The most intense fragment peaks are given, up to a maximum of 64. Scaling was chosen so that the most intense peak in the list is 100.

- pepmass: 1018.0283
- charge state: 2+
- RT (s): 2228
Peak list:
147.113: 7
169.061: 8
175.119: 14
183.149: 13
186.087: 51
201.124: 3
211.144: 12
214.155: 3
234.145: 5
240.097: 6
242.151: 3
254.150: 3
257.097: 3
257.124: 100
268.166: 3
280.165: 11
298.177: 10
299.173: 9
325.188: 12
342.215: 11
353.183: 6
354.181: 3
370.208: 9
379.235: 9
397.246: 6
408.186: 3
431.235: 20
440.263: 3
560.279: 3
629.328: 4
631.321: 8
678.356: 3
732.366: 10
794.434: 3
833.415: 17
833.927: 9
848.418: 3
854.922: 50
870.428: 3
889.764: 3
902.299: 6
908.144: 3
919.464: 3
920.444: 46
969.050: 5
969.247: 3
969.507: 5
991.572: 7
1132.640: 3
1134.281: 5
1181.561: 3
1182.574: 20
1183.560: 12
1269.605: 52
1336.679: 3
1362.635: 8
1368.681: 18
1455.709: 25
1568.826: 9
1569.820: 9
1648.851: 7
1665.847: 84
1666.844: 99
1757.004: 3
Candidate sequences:
- GQALPLSVSYVSTTAEGAQR, probability 99%
Mods: none; Calculated mass: 2034.0382 Da; Intensity explained: 74%; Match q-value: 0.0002; Neutral mass: 2034.042 Da; Order not shown by the fragments: G1-Q2, P5-L6, Y10-V11, G17-Q19
Identified fragments:
b2-17 169.06
y1 175.12
internal LP-28 183.15
b2 186.09
internal LS 201.12
internal LP 211.14
b3-17 240.10
b3 257.12
internal PLS-18 280.17
internal PLS 298.18
a4 342.22
b4-17 353.18
b4 370.21
internal PLSV 397.25
y4 431.24
y5 560.28
y6 631.32
y7 732.37
y8 833.42
y9 920.44
y11 1182.57
y12 1269.61
y13 1368.68
y14 1455.71
y16 1665.85
y16 isotope 1666.84

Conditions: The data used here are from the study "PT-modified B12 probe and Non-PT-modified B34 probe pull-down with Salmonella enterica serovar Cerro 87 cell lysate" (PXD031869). Species sampled: Salmonella enterica subsp. enterica serovar Cerro. Conditions of this sample: strain: Cerro 87; material: cell lysate pull-down; medium: LB; treatment: PT-modified DNA probe B12 pull-down. enzyme=trypsin. For these measurements the instrument was Q Exactive.